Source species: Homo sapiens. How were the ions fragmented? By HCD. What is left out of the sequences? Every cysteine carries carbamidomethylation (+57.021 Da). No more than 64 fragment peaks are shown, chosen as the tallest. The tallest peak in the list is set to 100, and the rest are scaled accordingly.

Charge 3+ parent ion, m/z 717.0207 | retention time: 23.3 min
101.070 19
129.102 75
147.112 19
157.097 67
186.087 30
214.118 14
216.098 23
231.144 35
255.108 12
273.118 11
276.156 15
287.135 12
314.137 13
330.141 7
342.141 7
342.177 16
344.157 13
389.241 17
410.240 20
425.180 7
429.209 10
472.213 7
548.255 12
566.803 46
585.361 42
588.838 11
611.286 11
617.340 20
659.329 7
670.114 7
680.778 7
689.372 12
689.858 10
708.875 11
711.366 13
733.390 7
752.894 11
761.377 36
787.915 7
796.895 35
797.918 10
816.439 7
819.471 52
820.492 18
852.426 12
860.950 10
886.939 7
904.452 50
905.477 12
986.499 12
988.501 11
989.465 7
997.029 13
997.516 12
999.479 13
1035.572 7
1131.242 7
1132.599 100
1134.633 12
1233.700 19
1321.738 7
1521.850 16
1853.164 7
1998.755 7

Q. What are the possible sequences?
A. GVGQSQAGSGSTPSEPHPVLEK
Assignment confidence: 0.99

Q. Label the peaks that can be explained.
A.
1132.599,y10+
129.102,a2+
157.097,b2+
819.471,y7+
904.452,y18++
566.803,y10++
585.361,y5+
761.377,y15++
796.895,y16++
186.087,int GQ
216.098,int QS
410.240,y7++
147.112,y1+
101.070,imm Q
389.241,y3+
342.177,b4+
276.156,y2+
214.118,b3+
314.137,int PSE
344.157,int QSQ
255.108,int GQS-H2O
287.135,int SQA
273.118,int GQS
429.209,b5+

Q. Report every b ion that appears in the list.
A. b2, b3, b4 and b5.

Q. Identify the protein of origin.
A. YTH domain-containing family protein 2 (YTHDF2, Q9Y5A9), residues 370 to 391.